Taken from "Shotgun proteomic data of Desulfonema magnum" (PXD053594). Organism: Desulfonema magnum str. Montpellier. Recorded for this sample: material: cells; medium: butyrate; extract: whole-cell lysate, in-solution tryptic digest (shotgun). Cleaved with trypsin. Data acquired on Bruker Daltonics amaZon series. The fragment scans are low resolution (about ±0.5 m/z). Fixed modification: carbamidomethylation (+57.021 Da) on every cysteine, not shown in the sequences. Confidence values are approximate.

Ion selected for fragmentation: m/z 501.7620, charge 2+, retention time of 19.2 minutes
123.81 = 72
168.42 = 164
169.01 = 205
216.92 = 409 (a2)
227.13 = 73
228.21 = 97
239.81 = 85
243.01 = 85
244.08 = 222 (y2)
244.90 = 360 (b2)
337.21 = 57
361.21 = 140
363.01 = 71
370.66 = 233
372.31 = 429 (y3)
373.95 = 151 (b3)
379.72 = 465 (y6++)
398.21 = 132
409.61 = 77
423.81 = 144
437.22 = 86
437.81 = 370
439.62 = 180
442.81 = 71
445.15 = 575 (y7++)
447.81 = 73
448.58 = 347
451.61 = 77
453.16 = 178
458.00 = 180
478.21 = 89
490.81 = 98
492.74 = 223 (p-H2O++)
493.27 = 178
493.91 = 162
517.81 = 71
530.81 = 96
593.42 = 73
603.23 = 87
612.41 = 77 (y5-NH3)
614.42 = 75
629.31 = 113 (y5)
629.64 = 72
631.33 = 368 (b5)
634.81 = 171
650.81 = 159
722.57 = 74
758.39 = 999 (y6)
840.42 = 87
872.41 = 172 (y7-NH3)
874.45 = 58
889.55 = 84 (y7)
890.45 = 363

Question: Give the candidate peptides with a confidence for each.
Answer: IMEQEKPK [strong, 95%]

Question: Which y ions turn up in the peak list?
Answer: y2, y3, y5, y6 and y7.

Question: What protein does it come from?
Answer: Zinc ribbon domain-containing protein (dnm_011000, A0A975BGP6), residues 13 to 20.